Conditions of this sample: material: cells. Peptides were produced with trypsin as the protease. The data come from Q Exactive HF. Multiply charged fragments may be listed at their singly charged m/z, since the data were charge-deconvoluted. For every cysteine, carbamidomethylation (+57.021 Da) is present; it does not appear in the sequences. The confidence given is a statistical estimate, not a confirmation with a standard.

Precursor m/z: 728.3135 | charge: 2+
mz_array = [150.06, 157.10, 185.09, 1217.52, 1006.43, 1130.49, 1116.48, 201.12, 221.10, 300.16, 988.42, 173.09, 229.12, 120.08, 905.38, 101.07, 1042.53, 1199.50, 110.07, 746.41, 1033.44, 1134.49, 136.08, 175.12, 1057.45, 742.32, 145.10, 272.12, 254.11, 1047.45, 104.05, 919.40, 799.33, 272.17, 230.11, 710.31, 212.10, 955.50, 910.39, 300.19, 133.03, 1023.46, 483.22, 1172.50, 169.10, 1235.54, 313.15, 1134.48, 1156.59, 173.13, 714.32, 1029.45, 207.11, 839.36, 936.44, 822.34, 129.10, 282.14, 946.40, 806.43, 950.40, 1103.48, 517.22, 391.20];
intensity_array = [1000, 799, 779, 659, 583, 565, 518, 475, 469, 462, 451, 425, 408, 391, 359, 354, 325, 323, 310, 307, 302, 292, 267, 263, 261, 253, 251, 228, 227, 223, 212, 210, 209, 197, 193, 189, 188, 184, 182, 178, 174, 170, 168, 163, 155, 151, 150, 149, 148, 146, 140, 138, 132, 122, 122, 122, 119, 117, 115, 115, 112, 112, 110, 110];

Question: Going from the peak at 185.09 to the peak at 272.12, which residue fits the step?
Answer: Measured gap 87.03 versus residue mass 87.03: a match to serine (S).

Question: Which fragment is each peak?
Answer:
- 101.07: imm(Q)
- 104.05: imm(M)
- 110.07: imm(H)
- 120.08: imm(F)
- 136.08: imm(Y)
- 145.10: TA-CO internal
- 150.06: y1+
- 157.10: a2+
- 173.09: TA internal
- 185.09: b2+
- 212.10: TQ-H2O internal
- 221.10: y2+
- 230.11: TQ internal
- 254.11: b3-H2O+
- 272.12: b3+
- 714.32: y6+
- 742.32: b7+
- 905.38: b8+
- 988.42: b9-H2O+
- 1006.43: b9+
- 1116.48: b10-H2O+
- 1134.49: b10+
- 1217.52: b11-H2O+
- 1235.54: b11+

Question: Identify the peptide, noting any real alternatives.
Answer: SPSFADHYTQTAM [high]

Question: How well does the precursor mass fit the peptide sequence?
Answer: Theoretical m/z 728.3141; mass error -0.8 ppm.